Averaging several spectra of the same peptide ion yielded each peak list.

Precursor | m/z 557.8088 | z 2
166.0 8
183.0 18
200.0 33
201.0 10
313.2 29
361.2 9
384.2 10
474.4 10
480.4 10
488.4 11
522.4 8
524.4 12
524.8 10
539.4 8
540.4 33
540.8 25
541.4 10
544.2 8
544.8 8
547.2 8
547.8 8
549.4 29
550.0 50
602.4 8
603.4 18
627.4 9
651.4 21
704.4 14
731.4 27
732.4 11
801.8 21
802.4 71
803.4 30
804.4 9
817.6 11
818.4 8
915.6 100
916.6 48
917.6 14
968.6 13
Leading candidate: AQLAQDDLIK (confidence 0.99)
Modifications: none
Molecular formula: C48H83N13O17
Calculated monoisotopic mass: 1113.6030 Da
Peak annotations: b2-NH3 = 183.0; b2 = 200.0; b3 = 313.2; b4 = 384.2; y4 = 488.4; y9++ = 522.4; y5 = 603.4; b6 = 627.4; y6 = 731.4; y6 iso1 = 732.4; y7 = 802.4; y7 iso1 = 803.4; y8 = 915.6; y8 iso1 = 916.6; b9 = 968.6

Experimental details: Taxonomy: Danio rerio. For these spectra the fragmentation method was CID. Low-resolution MS/MS; allow 0.5 m/z on fragment masses.